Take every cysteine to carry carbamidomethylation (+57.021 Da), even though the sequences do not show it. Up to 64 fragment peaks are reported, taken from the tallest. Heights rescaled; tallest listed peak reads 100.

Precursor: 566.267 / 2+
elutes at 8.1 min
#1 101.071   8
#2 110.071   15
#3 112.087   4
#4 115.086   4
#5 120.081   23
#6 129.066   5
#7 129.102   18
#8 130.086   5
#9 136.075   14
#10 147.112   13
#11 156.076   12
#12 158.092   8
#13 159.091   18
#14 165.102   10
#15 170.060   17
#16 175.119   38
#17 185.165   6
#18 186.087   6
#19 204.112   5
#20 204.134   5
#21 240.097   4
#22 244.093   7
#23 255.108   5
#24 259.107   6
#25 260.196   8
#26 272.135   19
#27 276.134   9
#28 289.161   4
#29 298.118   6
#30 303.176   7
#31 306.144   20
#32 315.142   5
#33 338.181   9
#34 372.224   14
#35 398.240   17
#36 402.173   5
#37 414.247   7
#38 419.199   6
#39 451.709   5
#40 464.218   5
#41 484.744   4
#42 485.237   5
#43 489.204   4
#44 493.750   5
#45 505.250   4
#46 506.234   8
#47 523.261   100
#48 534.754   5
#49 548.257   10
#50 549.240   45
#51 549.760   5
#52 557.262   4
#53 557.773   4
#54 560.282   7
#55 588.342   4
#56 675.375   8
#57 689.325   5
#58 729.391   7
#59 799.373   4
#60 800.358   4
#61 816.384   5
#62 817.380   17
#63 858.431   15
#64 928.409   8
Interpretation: WQQEQEQR
P(correct): 90%
Calculated monoisotopic mass: 1130.5105 Da
Cleavages seen: 5 of 7
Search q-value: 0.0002
Protein match: BTB/POZ domain-containing protein KCTD15 (KCTD15, Q96SI1)
Protein positions: 153-160
Taxon: Homo sapiens
Annotation: {"y1": 175.12, "y2": 303.18, "y4": 560.28, "y5": 689.33, "y6": 817.38, "b2": 315.14, "y1-NH3": 158.09, "y4-NH3++": 272.14, "y6-H2O": 799.37, "y6-NH3": 800.36, "y7-NH3": 928.41, "y7-H2O++": 464.22, "b2-NH3": 298.12, "parent-H2O++": 557.26, "immonium Q": 101.07, "immonium R-NH3": 112.09, "immonium W": 159.09}

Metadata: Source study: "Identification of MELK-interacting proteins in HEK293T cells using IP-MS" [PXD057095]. Organism(s): Homo sapiens. Experimental condition: strain: HEK293T; material: cell lysate; extract: anti-FLAG immunoprecipitate, 3×FLAG peptide eluate; time: 48 h after transfection. The digest was prepared with trypsin. Mass spectrometer: Q Exactive HF. Fragmentation method: HCD.